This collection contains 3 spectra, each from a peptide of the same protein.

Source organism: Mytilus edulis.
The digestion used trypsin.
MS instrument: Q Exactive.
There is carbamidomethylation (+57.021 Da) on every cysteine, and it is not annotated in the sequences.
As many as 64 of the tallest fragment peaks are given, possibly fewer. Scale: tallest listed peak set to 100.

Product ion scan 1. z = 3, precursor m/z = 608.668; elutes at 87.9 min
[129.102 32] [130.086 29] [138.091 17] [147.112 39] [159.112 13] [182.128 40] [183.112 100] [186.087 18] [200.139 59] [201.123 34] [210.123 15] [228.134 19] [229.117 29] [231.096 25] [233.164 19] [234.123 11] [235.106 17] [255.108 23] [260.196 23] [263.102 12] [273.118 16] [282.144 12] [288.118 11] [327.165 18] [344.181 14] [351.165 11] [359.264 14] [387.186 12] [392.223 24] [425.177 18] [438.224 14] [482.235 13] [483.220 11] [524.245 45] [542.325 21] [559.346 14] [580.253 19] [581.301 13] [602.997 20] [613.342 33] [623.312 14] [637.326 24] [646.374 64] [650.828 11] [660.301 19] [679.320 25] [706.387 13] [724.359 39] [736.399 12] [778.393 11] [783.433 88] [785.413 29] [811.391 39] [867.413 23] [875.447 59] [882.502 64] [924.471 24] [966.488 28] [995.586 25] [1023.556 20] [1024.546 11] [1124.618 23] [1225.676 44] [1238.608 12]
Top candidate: QVANSVTEIVHSAEVIK
Confidence: 99%
Marked peaks: 129.102 = y1-18, 130.086 = y1-17, 147.112 = y1, 183.112 = int(VT-18), 186.087 = int(AN), 200.139 = a2, 201.123 = int(VT), 210.123 = b2-18, 228.134 = b2, 231.096 = int(TE), 255.108 = int(ANS-18), 260.196 = y2, 273.118 = int(ANS), 282.144 = b3-17, 288.118 = int(SAE), 344.181 = int(TEI), 359.264 = y3, 387.186 = int(SAEV), 392.223 = y7^2+, 425.177 = int(HSAE), 482.235 = b5-18, 483.220 = b5-17, 559.346 = y5, 581.301 = b6-18, 613.342 = y11^2+, 646.374 = y6, 706.387 = y13^2+, 724.359 = b14-18^2+, 783.433 = y7, 811.391 = b8-18, 882.502 = y8, 924.471 = b9-18, 995.586 = y9, 1124.618 = y10, 1225.676 = y11
Probable co-eluting peptide: DLLPVVSSDSGK (2+, m/z 608.82): 229.117 = b2, 580.253 = y6, 679.320 = y7, 778.393 = y8, 875.447 = y9

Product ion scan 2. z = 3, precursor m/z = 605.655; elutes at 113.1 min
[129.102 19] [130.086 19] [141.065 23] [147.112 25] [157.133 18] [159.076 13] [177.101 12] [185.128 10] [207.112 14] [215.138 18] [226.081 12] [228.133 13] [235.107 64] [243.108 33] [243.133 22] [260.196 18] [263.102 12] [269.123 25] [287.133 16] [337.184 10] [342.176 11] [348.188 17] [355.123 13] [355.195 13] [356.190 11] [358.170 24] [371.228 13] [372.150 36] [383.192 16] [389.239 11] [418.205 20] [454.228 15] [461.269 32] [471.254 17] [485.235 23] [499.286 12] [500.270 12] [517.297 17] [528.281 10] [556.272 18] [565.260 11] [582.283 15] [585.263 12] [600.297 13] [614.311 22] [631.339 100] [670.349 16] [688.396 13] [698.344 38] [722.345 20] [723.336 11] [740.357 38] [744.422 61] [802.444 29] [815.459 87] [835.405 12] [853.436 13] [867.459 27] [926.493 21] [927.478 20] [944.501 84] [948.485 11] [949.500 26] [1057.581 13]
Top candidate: GTQALEGTIEAINQEIK
Confidence: 99%
Marked peaks: 129.102 = y1-18, 130.086 = y1-17, 141.065 = b2-18, 147.112 = y1, 157.133 = int(AL-28), 159.076 = b2, 185.128 = int(AL), 215.138 = int(TI), 228.133 = int(IN), 243.108 = int(NQ), 243.133 = int(LE), 260.196 = y2, 269.123 = b3-18, 287.133 = b3, 356.190 = int(INQ), 358.170 = b4, 371.228 = y3-18, 372.150 = int(NQE), 389.239 = y3, 454.228 = b5-17, 471.254 = b5, 485.235 = int(INQE), 499.286 = y4-18, 500.270 = y4-17, 517.297 = y4, 582.283 = b6-18, 600.297 = b6, 614.311 = y5-17, 631.339 = y5, 740.357 = b8-18, 744.422 = y6, 815.459 = y7, 853.436 = b9-18, 926.493 = y8-18, 927.478 = y8-17, 944.501 = y8, 1057.581 = y9

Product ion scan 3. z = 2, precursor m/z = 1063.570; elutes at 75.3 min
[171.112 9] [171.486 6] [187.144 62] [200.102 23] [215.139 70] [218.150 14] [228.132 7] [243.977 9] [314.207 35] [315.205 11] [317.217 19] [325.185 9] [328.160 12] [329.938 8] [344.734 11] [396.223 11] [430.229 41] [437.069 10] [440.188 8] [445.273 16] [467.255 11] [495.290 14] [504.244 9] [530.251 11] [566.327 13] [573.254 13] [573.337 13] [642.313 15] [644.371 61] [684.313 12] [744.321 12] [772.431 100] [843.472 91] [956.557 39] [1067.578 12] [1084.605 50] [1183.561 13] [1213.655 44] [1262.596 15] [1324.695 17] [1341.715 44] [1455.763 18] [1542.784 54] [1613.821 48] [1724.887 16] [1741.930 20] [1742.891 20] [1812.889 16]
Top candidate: TLVAGAASNQEQLAGAAQQAVK
Confidence: 90%
Marked peaks: 171.112 = int(VA), 187.144 = a2, 200.102 = int(AQ), 215.139 = b2, 228.132 = int(VAG), 314.207 = b3, 317.217 = y3, 328.160 = int(AQQ), 445.273 = y4, 495.290 = b6-18, 566.327 = b7-18, 573.337 = y5, 644.371 = y6, 772.431 = y8, 843.472 = y9, 956.557 = y10, 1067.578 = y11-17, 1084.605 = y11, 1213.655 = y12, 1324.695 = y13-17, 1341.715 = y13, 1455.763 = y14, 1542.784 = y15, 1613.821 = y16, 1812.889 = y19

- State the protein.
  TLN (MEDL_3170, A0A8S3PY79).

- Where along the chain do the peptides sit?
  TLVAGAASNQEQLAGAAQQAVK (416-437), GTQALEGTIEAINQEIK (526-542), QVANSVTEIVHSAEVIK (675-691).

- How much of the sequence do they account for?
  covered=56; length=977 residues; coverage=6%